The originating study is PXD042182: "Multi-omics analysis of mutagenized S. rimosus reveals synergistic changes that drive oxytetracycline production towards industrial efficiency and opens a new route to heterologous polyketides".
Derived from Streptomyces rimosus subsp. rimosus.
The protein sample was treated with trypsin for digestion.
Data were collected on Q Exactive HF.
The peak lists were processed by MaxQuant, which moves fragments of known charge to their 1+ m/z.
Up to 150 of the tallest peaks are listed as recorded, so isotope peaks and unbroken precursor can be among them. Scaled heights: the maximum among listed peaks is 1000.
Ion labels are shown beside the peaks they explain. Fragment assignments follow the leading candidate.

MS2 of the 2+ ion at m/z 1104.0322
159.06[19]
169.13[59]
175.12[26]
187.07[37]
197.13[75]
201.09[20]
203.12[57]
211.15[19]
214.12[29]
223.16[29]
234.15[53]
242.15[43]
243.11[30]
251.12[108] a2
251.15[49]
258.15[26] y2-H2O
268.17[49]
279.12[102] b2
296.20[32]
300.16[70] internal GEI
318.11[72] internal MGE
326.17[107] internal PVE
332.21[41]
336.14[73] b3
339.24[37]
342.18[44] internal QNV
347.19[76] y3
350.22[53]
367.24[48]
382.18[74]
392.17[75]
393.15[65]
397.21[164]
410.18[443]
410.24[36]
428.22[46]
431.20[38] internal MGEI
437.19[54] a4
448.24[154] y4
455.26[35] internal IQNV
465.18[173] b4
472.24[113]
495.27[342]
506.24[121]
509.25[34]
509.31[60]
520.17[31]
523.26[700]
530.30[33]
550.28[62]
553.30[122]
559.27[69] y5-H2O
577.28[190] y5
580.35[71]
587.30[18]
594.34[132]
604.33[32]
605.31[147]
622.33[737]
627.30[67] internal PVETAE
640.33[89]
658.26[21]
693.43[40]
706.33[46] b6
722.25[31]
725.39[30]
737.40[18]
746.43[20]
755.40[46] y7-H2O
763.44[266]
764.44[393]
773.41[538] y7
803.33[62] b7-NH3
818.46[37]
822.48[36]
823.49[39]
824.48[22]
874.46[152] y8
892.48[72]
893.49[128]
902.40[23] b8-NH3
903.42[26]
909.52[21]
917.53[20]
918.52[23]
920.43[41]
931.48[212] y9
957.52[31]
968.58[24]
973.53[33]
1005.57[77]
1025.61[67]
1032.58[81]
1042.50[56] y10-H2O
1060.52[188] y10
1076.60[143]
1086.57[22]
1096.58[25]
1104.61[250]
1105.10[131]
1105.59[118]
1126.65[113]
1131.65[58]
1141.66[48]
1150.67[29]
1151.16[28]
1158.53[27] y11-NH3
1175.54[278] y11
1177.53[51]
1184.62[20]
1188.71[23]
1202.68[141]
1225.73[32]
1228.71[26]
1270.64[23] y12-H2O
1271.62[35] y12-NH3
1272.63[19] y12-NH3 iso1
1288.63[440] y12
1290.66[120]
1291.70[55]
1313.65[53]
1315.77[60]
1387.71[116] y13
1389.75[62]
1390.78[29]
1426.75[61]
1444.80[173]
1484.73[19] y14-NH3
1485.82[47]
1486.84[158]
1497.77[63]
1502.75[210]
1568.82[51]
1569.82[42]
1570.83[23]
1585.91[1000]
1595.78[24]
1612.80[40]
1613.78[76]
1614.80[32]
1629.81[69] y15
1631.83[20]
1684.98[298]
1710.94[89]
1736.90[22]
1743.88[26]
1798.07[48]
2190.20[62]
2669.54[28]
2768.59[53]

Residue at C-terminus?
Lysine (K).

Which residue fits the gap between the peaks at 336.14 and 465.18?
Gap 129.04: glutamate (E), residue mass 129.04.

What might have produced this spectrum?
FMGEIQNVIDEGTPVETAEK
Posterior probability: 0.99

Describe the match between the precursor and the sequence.
The calculated value is m/z 1104.0305, and the resulting error is +1.6 ppm.